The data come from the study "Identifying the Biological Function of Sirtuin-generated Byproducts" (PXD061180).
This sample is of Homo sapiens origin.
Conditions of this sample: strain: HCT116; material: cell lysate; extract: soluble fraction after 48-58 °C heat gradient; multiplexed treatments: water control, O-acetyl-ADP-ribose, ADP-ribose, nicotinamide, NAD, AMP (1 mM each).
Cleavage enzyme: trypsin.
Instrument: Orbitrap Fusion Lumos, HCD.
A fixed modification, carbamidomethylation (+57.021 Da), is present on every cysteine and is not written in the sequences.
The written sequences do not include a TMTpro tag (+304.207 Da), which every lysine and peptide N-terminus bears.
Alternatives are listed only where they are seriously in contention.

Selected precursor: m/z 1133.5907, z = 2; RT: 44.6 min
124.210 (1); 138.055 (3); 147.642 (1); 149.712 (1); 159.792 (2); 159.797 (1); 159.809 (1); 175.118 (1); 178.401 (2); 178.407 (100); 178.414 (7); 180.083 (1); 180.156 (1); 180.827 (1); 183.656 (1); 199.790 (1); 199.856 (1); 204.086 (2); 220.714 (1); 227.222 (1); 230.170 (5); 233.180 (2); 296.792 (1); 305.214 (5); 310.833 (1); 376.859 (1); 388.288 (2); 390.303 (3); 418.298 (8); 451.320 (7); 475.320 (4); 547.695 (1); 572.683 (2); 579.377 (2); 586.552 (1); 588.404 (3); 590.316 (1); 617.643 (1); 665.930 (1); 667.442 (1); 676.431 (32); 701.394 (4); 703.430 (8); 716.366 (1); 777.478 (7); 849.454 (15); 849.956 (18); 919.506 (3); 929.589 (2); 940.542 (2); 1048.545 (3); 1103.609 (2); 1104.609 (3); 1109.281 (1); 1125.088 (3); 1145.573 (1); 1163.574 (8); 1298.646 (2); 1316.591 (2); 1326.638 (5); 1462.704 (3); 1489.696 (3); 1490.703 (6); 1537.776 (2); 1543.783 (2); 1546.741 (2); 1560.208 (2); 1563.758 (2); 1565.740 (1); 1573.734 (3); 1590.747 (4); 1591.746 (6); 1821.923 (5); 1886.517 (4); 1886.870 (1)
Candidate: LGLDSEEDYYTPQK (high)
Mods: only the fixed ones
Theoretical neutral mass: 2265.1662 Da
Error: +0.3 ppm
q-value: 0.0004
Taxon: Homo sapiens
Order not shown by the fragments: S5-E6
Peak annotations:
  676.431 y3
  1163.574 b8
  703.430 b4
  418.298 b1
  777.478 y4
  451.320 y1
  1490.703 b10+i
  1591.746 b11+i
  1326.638 b9
  305.214 whole tag
  475.320 b2
  1590.747 b11
  1489.696 b10
  390.303 a1
  1048.545 b7
  588.404 b3
  919.506 b6
  940.542 y5
  1103.609 y6
  579.377 y2
  1563.758 y10
  1298.646 a9
  1145.573 b8-H2O